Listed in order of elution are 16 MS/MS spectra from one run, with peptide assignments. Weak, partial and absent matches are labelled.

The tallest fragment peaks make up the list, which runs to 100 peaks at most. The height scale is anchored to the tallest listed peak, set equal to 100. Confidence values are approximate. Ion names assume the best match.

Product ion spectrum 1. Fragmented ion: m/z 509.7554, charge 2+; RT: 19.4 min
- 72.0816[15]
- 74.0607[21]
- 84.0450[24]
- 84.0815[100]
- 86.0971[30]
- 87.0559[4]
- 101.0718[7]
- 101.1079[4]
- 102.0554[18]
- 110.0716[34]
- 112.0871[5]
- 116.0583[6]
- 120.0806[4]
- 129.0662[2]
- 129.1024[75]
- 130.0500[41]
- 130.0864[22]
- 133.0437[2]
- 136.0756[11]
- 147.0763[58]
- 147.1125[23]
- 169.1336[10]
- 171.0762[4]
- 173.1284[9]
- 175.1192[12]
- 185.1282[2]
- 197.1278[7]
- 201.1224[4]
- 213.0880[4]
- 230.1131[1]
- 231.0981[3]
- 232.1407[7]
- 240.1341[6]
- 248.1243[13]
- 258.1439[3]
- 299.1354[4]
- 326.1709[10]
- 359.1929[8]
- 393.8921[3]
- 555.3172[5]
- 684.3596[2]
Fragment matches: {"imm(K-NH3)": 84.08, "y1": 147.08, "y1-NH3": 130.05, "imm(E-H2O)": 84.05, "imm(T)": 74.06, "imm(E)": 102.06, "imm(V)": 72.08, "y2": 248.12, "internal PVE": 326.17, "b3": 359.19, "imm(Q)": 101.07, "b2-H2O": 240.13, "b5": 555.32, "a1": 101.11, "y2-NH3": 231.10, "b2": 258.14, "b6": 684.36, "y1-H2O": 129.07, "y2-H2O": 230.11}
Peptide: KETPVESTQ [confident]
Elemental formula: C42H71N11O18
Mass error: -1.6 ppm
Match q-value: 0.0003

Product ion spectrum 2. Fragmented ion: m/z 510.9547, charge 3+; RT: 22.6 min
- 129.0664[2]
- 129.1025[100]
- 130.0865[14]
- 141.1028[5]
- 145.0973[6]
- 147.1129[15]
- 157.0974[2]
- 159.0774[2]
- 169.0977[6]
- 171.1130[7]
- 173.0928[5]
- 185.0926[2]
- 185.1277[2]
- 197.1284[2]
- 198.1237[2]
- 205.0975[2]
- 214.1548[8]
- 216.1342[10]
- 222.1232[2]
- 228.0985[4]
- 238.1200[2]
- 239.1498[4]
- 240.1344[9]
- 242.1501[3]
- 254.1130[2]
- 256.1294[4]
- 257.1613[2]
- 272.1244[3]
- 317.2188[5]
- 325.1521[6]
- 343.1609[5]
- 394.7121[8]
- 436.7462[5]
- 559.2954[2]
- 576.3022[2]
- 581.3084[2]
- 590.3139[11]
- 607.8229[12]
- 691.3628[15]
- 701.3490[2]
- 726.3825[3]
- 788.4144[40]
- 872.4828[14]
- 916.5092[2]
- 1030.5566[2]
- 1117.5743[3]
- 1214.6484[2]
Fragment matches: {"y1-H2O": 129.10, "y8": 788.41, "y1": 147.11, "y7": 691.36, "y1-NH3": 130.09, "b12++": 607.82, "y6": 590.31, "b2-NH3": 240.13, "y8++": 394.71, "internal PTGS": 343.16, "y3": 317.22, "b2-H2O": 239.15, "internal PTG": 256.13, "internal PTG-H2O": 238.12, "b2": 257.16, "y12++": 581.31, "b12": 1214.65, "y9": 916.51}
Peptide: KQIASSKPTGSEGLK [confident]
Elemental formula: C65H115N19O23
Mass error: +0.6 ppm
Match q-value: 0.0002

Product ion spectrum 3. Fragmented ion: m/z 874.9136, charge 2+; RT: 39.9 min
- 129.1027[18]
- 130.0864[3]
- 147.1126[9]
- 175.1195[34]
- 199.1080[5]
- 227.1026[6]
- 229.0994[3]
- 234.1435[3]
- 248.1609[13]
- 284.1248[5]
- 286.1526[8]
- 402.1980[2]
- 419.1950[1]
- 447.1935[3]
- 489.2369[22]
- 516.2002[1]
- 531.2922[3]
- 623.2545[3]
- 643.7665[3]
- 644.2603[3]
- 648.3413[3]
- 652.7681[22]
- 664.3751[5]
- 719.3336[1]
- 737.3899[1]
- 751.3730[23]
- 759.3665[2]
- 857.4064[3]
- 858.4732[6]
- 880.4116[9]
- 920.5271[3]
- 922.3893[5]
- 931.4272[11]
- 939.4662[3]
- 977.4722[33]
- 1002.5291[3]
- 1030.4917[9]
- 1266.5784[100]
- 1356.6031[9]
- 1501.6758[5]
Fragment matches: {"y1-H2O": 129.10, "y2": 248.16, "b8": 931.43, "y1": 147.11, "b9": 1030.49, "b13": 1501.68, "y9": 1002.53, "y1-NH3": 130.09, "y13++": 737.39, "y6": 719.33}
Peptide: C[Carbamidomethyl]DLRDSIAVNNQDTK [fairly confident]
Elemental formula: C69H117N23O28S
Mass error: -1.9 ppm
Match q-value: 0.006

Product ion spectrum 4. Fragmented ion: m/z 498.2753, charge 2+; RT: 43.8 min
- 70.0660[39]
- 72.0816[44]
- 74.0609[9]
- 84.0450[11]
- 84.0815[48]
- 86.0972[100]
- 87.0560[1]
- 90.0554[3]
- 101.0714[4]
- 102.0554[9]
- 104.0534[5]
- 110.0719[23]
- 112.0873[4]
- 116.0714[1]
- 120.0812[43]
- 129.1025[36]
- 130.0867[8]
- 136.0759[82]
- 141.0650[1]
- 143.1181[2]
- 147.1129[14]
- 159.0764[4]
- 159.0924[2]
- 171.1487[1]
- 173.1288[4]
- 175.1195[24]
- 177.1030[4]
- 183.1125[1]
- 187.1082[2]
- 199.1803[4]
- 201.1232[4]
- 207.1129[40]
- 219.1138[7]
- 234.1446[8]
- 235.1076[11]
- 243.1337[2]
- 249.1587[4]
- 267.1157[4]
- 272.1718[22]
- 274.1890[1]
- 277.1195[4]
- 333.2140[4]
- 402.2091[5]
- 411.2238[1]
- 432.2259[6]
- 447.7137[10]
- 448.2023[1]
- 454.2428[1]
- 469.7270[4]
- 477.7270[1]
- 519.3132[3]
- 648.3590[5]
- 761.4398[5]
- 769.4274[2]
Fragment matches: {"imm(L/I)": 86.10, "imm(Y)": 136.08, "imm(K-NH3)": 84.08, "imm(V)": 72.08, "a2": 207.11, "y1-H2O": 129.10, "y1": 147.11, "b2": 235.11, "imm(E-H2O)": 84.05, "imm(E)": 102.06, "y1-NH3": 130.09, "y2": 234.14, "y7": 761.44, "y6": 648.36, "y3": 333.21, "y5": 519.31, "internal LE": 243.13, "internal SV": 187.11, "y8-NH3++": 454.24}
Peptide: AYLESVVSK [confident]
Elemental formula: C45H74N10O15
Mass error: +2.5 ppm
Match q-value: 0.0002

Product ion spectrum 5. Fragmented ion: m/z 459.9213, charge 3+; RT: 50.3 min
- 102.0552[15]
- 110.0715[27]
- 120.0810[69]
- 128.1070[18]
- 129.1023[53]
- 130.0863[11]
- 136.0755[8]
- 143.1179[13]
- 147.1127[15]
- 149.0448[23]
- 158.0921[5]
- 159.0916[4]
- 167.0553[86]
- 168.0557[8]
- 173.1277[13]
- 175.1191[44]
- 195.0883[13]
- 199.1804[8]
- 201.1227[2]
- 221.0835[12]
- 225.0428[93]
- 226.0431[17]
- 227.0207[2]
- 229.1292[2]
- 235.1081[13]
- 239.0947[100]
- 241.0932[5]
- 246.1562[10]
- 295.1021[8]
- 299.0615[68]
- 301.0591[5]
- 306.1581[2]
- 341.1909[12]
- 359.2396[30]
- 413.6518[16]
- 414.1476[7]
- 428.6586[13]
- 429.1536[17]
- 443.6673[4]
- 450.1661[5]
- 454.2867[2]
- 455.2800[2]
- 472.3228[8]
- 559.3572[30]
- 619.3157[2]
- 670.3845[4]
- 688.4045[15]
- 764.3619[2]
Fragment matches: {"b2-H2O++": 120.08, "y1": 175.12, "y3": 359.24, "y5": 559.36, "imm(E)": 102.06, "y6": 688.40, "y2": 246.16, "y4": 472.32, "y1-NH3": 158.09, "y6-H2O": 670.38, "y2-NH3": 229.13, "b5": 619.32}
Peptide: KQQSFAESILAR [confident]
Elemental formula: C60H100N18O19
Mass error: +0.6 ppm
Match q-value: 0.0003

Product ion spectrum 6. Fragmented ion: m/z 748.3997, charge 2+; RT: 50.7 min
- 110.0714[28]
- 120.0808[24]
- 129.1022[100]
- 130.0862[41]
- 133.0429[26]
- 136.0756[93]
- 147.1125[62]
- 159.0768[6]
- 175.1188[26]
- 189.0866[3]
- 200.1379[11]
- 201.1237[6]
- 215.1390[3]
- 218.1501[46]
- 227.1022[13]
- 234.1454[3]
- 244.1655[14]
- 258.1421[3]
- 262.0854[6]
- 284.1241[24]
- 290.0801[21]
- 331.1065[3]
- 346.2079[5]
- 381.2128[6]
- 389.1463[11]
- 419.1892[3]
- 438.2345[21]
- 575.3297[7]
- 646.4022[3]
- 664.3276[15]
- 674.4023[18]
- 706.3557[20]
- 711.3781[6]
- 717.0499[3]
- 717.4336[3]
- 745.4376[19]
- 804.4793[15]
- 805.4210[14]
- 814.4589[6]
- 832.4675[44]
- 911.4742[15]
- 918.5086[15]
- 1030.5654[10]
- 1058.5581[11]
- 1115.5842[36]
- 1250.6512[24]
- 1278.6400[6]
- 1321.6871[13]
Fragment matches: {"y1-H2O": 129.10, "imm(Y)": 136.08, "y1": 147.11, "y2": 218.15, "b8": 832.47, "y1-NH3": 130.09, "b11": 1115.58, "imm(F)": 120.08, "internal PEG": 284.12, "y12-H2O": 1250.65, "y4": 438.23, "b7": 745.44, "b6": 674.40, "y6": 664.33, "y13-H2O": 1321.69, "internal PE": 227.10, "b10": 1058.56, "y2-H2O": 200.14, "a10": 1030.57, "b5": 575.33, "b12": 1278.64, "y2-NH3": 201.12, "b8-H2O": 814.46, "y3": 381.21, "internal AS": 159.08, "a6": 646.40}
Peptide: RASFLVASPEGYAK [confident]
Elemental formula: C68H106N18O20
Mass error: +1.2 ppm
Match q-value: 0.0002
Probable second peptide in the scan: STC[Carbamidomethyl]EVLVTMQAQK (2+, m/z 747.87): b2 189.09, y3 346.21, y6 706.36, y7 805.42, y8 918.51

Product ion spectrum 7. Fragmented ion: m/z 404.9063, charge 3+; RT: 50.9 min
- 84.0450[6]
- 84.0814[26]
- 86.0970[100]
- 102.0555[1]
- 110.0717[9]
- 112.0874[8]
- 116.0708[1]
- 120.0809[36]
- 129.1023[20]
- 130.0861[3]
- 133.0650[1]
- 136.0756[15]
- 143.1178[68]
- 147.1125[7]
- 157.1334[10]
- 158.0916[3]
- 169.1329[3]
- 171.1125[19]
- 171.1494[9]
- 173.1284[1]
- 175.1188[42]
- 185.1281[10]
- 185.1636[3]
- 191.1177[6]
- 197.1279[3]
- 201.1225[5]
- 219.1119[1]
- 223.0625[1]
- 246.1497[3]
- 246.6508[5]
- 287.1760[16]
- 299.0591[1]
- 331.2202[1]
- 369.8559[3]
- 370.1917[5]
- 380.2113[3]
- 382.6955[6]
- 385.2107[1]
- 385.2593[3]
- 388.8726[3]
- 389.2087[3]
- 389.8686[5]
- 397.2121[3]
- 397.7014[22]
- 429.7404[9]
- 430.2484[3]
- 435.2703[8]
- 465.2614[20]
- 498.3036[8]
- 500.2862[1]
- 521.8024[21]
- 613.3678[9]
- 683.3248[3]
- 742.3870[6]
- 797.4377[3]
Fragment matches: {"imm(L/I)": 86.10, "a2": 143.12, "y1": 175.12, "y9++": 521.80, "y8++": 465.26, "b2": 171.11, "y4++": 287.18, "internal LA": 185.13, "internal LA-CO": 157.13, "y7++": 429.74, "imm(R-NH3)": 112.09, "imm(E-H2O)": 84.05, "y6-NH3": 742.39, "y1-NH3": 158.09, "y6++": 380.21, "y2": 331.22, "imm(E)": 102.06}
Peptide: AVLAVADLERR [confident]
Elemental formula: C52H93N17O16
Mass error: -1.3 ppm
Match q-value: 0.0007

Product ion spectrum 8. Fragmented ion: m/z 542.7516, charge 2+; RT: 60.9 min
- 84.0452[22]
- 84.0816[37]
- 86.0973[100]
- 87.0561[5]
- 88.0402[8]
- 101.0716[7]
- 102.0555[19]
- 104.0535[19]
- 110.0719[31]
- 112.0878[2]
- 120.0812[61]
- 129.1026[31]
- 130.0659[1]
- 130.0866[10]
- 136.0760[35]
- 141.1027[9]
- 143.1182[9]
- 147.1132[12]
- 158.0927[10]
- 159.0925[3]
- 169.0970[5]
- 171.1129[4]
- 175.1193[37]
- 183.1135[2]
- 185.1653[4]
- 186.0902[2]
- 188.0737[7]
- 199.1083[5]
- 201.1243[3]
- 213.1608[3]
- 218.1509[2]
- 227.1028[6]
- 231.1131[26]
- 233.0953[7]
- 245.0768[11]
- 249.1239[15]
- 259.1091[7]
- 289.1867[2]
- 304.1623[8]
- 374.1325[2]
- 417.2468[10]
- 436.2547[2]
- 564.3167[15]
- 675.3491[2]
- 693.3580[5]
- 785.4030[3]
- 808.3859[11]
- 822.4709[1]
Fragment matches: {"imm(L/I)": 86.10, "imm(F)": 120.08, "y1": 175.12, "imm(E-H2O)": 84.05, "a1": 102.06, "a2": 249.12, "y4": 564.32, "y6": 808.39, "internal DE": 245.08, "y3": 417.25, "y1-NH3": 158.09, "imm(D)": 88.04, "y2": 304.16, "b2-H2O": 259.11, "y5": 693.36, "b3-H2O": 374.13, "imm(R-NH3)": 112.09, "y5-H2O": 675.35}
Peptide: EFDEFLER [confident]
Elemental formula: C49H69N11O17
Mass error: +1.3 ppm
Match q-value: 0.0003

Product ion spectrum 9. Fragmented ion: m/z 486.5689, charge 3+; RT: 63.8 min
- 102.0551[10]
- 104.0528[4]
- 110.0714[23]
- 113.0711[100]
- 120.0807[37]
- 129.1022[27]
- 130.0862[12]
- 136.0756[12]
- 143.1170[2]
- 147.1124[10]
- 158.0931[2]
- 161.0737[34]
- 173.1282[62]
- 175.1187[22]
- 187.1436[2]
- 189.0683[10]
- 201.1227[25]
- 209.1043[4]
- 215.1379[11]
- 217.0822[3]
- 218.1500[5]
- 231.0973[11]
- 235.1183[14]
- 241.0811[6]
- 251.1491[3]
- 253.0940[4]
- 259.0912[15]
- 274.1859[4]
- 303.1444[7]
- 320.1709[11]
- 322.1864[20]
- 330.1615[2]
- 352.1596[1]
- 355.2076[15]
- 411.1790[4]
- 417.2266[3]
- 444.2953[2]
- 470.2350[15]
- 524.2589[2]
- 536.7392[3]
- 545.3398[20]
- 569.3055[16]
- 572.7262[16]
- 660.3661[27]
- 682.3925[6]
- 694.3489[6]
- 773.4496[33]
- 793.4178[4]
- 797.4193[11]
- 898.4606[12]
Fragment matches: {"a2": 161.07, "y1-H2O": 129.10, "y2-NH3": 201.12, "imm(H)": 110.07, "y5": 569.31, "y3": 355.21, "y4": 470.24, "y1-NH3": 130.09, "y8": 898.46, "y7": 797.42, "b2": 189.07, "y1": 147.11, "imm(E)": 102.06, "y6": 682.39, "y2": 218.15, "imm(M)": 104.05, "internal VDH": 352.16}
Peptide: GMEELTDIVDHAK [confident]
Elemental formula: C61H100N16O23S
Mass error: -1.3 ppm
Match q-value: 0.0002
Probable second peptide in the scan: SLLDTVGLR (2+, m/z 487.29): y1 175.12, y4 444.30, y5 545.34, y6 660.37, y7 773.45

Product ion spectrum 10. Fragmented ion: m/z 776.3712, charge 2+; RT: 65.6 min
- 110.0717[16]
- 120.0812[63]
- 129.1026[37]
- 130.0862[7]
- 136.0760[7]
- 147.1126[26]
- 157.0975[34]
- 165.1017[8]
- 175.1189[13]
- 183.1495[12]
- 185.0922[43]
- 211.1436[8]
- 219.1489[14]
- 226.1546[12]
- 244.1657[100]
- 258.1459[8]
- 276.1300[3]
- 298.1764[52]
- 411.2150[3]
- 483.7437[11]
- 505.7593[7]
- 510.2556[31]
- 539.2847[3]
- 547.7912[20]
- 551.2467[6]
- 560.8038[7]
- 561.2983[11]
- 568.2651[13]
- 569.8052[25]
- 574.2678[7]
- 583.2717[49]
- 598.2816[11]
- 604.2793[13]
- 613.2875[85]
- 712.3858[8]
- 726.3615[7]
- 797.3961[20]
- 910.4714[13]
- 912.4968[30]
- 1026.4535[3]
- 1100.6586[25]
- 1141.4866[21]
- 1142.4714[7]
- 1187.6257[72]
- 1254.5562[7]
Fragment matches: {"imm(F)": 120.08, "b3": 298.18, "b2": 185.09, "y1-H2O": 129.10, "a2": 157.10, "y4": 510.26, "y1": 147.11, "y10": 1141.49, "y2-H2O": 258.15, "y11": 1254.56, "y1-NH3": 130.09, "y9": 1026.45}
Peptide: SPLIDGDNMVSFEK [fairly confident]
Elemental formula: C67H106N16O24S
Mass error: -0.5 ppm
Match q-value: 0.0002

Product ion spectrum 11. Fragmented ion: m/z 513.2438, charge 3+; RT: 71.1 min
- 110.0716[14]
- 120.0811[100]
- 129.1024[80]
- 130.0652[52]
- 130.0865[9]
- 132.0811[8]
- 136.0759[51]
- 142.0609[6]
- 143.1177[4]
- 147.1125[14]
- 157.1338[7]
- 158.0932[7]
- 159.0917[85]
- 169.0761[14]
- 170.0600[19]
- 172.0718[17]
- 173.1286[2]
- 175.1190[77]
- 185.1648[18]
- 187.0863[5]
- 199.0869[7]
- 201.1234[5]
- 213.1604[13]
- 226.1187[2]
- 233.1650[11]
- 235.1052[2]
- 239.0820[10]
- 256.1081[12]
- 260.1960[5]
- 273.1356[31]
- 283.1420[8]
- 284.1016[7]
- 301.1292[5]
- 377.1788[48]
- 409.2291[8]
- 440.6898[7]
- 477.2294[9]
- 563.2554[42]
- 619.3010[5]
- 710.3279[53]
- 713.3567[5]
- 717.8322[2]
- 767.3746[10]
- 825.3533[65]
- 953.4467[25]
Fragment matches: {"imm(F)": 120.08, "imm(W)": 159.09, "y1": 175.12, "y6": 825.35, "y5": 710.33, "y3": 377.18, "y4": 563.26, "a2": 273.14, "y7": 953.45, "internal NG": 172.07, "y7++": 477.23, "b2-NH3": 284.10, "y1-NH3": 158.09, "y10++": 619.30, "b2": 301.13}
Peptide: NWNGLKDFWSDR [confident]
Elemental formula: C70H96N20O20
Mass error: -0.9 ppm
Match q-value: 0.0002

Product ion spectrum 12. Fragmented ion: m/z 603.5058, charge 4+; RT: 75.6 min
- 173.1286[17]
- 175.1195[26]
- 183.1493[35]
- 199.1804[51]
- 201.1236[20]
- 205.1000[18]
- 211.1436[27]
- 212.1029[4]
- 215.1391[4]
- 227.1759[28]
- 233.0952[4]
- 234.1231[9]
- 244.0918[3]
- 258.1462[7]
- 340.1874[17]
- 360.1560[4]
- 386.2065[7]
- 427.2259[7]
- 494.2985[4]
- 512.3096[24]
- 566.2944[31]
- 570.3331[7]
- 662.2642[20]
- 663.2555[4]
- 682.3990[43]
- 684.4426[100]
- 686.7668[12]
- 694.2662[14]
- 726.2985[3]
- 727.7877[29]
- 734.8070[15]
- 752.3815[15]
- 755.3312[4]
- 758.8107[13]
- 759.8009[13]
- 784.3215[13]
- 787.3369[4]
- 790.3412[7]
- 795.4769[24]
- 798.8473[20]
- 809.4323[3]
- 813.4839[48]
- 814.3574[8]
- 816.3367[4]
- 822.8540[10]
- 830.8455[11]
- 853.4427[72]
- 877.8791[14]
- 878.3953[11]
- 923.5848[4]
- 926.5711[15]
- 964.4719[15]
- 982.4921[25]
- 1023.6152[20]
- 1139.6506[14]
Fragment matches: no ion series assigned
Peptide: unidentified

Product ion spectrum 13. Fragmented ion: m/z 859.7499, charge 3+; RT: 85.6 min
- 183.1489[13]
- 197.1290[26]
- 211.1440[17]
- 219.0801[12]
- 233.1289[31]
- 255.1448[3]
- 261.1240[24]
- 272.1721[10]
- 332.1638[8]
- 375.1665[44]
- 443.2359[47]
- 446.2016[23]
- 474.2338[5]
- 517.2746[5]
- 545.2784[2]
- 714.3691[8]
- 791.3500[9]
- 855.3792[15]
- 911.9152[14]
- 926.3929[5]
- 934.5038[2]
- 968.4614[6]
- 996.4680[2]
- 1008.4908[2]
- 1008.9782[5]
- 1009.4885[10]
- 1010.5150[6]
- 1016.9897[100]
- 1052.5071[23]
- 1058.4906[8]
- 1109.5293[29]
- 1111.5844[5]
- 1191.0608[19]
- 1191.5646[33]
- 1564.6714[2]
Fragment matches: {"y18++": 1016.99, "y4": 443.24, "internal PYN": 375.17, "y21++ isotope": 1191.56, "internal PY-CO": 233.13, "y20++": 1109.53, "b2": 197.13, "internal PY": 261.12, "internal PYNA": 446.20, "y19++": 1052.51, "y21++": 1191.06, "internal PL": 211.14, "y15++": 855.38, "y16++": 911.92, "internal PL-CO": 183.15, "y2": 272.17, "y14++": 791.35, "y6": 714.37, "y17++": 968.46, "a5": 517.27, "b4": 474.23, "y2-NH3": 255.14, "y14-NH3": 1564.67, "b5": 545.28}
Peptide: VPYNAPLIQFSSWMGGDRDGNPR [confident]
Elemental formula: C114H169N33O34S
Mass error: +1.9 ppm
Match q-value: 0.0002

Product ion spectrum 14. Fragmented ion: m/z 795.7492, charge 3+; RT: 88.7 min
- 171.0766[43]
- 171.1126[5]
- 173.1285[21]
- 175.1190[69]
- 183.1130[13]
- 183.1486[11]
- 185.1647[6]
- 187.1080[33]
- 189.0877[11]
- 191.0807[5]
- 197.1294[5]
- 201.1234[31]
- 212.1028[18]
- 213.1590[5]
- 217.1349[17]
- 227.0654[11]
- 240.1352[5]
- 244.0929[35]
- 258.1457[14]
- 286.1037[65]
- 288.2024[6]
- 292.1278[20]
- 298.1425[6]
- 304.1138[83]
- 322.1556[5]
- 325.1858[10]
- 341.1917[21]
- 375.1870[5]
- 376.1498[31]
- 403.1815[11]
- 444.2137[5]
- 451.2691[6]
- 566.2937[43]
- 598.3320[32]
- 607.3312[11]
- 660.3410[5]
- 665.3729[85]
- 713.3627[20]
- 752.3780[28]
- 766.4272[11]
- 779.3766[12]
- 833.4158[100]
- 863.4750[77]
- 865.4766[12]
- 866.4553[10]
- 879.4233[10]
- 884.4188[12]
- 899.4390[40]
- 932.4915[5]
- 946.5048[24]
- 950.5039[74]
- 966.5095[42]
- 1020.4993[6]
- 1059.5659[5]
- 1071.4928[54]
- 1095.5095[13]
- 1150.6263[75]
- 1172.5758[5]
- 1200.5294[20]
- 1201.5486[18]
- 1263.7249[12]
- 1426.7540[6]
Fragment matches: {"y6": 665.37, "b3": 304.11, "y8": 863.48, "y11": 1150.63, "y9": 950.50, "b3-H2O": 286.10, "b2-H2O": 171.08, "y2-NH3": 187.11, "internal SL": 201.12, "internal SL-CO": 173.13, "y3": 341.19, "internal GAY": 292.13, "internal PN": 212.10, "internal SLG": 258.15, "internal SL-H2O": 183.11, "y12": 1263.72, "y7": 766.43, "b2": 189.09, "b4": 403.18, "internal PNL": 325.19, "y13": 1426.75, "internal VL-CO": 185.16, "a4": 375.19, "internal SLG-H2O": 240.14, "y9-H2O": 932.49, "internal LG": 171.11, "internal VL": 213.16}
Peptide: STDVLDSLGAYISLSPTPNLHGK [confident]
Elemental formula: C105H169N27O36
Mass error: +1.4 ppm
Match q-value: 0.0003

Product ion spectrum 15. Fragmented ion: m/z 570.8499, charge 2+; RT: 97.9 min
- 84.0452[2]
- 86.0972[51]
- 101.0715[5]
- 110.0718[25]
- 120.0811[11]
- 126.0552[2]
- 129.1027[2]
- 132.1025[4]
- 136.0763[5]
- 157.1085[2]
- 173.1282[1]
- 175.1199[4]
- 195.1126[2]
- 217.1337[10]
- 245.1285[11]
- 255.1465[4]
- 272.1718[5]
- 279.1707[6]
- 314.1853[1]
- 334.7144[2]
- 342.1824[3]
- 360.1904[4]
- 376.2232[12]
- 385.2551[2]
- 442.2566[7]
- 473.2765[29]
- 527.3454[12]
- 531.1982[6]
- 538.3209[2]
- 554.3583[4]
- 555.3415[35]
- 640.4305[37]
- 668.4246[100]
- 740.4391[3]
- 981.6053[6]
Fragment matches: {"b5": 668.42, "imm(L/I)": 86.10, "a5": 640.43, "b4": 555.34, "y4": 473.28, "y3": 376.22, "a4": 527.35, "internal PF": 245.13, "imm(F)": 120.08, "internal PF-CO": 217.13, "b3": 442.26, "y2": 279.17, "y1": 132.10, "internal PPF": 342.18, "internal PP": 195.11, "b5++": 334.71}
Peptide: RWVILPPFL [confident]
Elemental formula: C59H89N13O10
Mass error: -0.3 ppm
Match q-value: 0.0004

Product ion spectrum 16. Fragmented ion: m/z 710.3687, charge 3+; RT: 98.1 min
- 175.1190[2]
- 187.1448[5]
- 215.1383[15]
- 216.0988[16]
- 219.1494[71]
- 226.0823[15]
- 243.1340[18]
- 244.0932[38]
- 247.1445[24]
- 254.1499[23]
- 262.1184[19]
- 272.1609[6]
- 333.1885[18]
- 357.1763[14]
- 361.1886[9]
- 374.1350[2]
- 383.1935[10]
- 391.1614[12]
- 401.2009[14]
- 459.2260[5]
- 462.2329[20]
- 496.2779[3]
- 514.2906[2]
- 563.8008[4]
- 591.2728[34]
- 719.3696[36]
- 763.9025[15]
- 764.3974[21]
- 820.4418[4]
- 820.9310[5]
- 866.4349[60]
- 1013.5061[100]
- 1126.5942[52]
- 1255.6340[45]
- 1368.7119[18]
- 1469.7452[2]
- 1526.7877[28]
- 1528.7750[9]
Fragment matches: {"y8": 1013.51, "a2": 219.15, "y7": 866.43, "y9": 1126.59, "y10": 1255.63, "internal NE": 244.09, "y6": 719.37, "y5": 591.27, "y13": 1526.79, "b2": 247.14, "internal LGT-H2O": 254.15, "y13++ isotope": 764.40, "y4": 462.23, "internal FN": 262.12, "y11": 1368.71, "y3": 333.19, "internal EL": 243.13, "internal NE-CO": 216.10, "y13++": 763.90, "internal NE-H2O": 226.08, "internal TL": 215.14, "internal NEL": 357.18, "internal ELGT": 401.20, "internal FNE": 391.16, "b3": 361.19, "internal LGT": 272.16, "internal TL-CO": 187.14, "y14++": 820.44, "y9++": 563.80, "y12": 1469.75, "y1": 175.12}
Peptide: VFNELGTLEIFFKEETGR [confident]
Elemental formula: C98H149N23O30
Mass error: +0.1 ppm
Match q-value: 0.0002

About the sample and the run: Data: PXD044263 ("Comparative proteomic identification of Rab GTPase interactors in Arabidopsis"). Species: Arabidopsis thaliana. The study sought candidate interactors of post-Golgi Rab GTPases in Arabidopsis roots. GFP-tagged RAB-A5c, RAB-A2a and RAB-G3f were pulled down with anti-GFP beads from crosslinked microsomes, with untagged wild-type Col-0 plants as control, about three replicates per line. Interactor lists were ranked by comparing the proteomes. Liquid-grown seedling roots treated with NAA; DTSSP crosslinking, microsome solubilisation in CHAPS, anti-GFP magnetic bead co-IP; short SDS-PAGE, in-gel trypsin digestion; C18 nanoLC 60 min gradient, Q Exactive HF, top-12 HCD. Sample details: strain: Col-0; material: roots; treatment: naphthyl acetic acid; dose: 5 µM; time: 3 days after treatment (17 days growth); medium: 0.3x Murashige and Skoog, 1% sucrose, liquid; extract: anti-GFP co-immunoprecipitation of crosslinked microsomes. Peptides were produced with trypsin as the protease.